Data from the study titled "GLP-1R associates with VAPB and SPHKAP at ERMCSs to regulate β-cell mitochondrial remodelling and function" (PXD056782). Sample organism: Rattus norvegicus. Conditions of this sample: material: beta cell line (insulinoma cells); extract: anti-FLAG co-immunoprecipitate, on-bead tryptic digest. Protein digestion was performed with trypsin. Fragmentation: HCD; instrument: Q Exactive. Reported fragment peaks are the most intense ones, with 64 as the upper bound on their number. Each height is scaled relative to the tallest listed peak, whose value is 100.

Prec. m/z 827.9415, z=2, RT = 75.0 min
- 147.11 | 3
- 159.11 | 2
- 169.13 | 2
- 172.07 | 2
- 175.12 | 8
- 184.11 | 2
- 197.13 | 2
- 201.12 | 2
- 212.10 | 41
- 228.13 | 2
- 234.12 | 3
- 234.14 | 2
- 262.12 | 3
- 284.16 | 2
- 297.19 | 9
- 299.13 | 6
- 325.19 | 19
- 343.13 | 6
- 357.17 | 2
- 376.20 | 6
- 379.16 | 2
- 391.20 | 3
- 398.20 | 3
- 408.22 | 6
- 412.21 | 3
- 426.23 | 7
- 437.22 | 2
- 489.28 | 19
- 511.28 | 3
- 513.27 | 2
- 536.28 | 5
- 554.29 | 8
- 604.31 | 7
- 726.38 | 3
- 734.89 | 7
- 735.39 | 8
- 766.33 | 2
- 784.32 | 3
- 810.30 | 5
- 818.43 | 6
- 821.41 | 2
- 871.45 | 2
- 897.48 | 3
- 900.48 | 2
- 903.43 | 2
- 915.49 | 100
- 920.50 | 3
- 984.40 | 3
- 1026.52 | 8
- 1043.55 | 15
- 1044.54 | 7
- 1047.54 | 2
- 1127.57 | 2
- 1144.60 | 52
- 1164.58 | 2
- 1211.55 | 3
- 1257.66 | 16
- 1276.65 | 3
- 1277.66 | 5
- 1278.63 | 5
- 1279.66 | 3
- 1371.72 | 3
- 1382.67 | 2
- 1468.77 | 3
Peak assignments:
- 159.11: a2
- 175.12: y1
- 184.11: internal-PN-CO
- 212.10: internal-PN
- 228.13: internal-NI
- 284.16: b3
- 299.13: internal-SPN
- 325.19: internal-PNI
- 376.20: y4
- 398.20: b4
- 426.23: internal-PNIT
- 489.28: y5
- 511.28: b5
- 513.27: y10-H2O++
- 554.29: internal-PNITQ
- 604.31: y6
- 726.38: y14-NH3++
- 734.89: y14++
- 735.39: y14++ 13C
- 818.43: y8
- 897.48: y9-H2O
- 915.49: y9
- 920.50: b9-H2O
- 1026.52: y10-NH3
- 1043.55: y10
- 1127.57: y11-NH3
- 1144.60: y11
- 1257.66: y12
- 1279.66: b12
- 1371.72: y13
- 1468.77: y14
Suggested sequence: VSPNITQPTLDLGSGR
Confidence: 99%
Competing matches: none found
Modified residues: none | Molecular formula: C70H119N21O25 | Protein match: Polynucleotide 5'-hydroxyl-kinase NOL9 (Nol9, A0A8I5YBW7) | Residues: 127-142 | Species: Rattus norvegicus